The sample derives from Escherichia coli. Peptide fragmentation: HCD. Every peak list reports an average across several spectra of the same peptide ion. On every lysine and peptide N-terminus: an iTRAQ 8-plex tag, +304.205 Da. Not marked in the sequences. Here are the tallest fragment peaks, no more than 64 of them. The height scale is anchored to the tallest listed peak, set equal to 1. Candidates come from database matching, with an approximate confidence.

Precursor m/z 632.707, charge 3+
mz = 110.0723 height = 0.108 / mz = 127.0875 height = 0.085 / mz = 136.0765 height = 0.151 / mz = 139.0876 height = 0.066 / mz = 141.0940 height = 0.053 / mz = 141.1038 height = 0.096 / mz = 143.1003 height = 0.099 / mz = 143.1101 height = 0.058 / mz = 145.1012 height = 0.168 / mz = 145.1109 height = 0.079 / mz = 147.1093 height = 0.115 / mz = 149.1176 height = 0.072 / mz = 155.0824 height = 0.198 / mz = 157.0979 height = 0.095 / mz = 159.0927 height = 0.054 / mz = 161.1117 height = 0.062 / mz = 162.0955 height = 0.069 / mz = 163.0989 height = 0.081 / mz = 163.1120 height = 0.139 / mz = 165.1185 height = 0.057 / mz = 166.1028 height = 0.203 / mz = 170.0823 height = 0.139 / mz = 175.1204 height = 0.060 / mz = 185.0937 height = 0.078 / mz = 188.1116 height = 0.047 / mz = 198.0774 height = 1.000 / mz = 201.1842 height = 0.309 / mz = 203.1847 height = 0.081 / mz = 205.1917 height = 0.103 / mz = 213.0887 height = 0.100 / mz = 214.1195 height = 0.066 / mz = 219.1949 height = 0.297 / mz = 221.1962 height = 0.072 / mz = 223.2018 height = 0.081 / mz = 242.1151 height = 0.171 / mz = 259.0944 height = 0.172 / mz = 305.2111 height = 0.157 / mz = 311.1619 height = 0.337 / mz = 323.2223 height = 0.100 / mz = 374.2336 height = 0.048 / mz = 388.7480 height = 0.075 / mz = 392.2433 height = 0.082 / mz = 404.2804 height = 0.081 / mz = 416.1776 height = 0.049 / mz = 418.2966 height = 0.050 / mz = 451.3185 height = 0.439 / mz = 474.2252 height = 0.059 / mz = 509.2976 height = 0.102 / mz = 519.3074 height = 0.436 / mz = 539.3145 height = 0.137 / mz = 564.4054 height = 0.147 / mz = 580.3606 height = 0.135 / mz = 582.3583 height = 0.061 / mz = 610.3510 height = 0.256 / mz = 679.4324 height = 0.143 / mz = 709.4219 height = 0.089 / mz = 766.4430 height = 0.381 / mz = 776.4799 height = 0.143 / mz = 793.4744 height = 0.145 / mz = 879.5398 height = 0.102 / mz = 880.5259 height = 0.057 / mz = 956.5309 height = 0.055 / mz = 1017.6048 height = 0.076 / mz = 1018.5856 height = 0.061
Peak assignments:
y1 +K: 451.3185
y2 +L: 564.4054
y3 +D: 679.4324
y4 +P: 776.4799
y4^2: 388.7480
y7 +PGS: 1017.6048
y7^2: 509.2976
b1 +S: 392.2433
b2 +F: 539.3145
b3 +A: 610.3510
b4 +V: 709.4219
b5 +G: 766.4430
b6 +L: 879.5398
a3: 582.3583
int PGS: 242.1151
whole tag: 305.2111
Assignment: SFAVGLPGSPDLK
Estimated probability: 99%
Modified residues: only the fixed ones; Calculated mass: 1895.0978 Da; Bonds covered: 10 of 12; Species: Escherichia coli; Order not fixed by the main ion series: P7-S9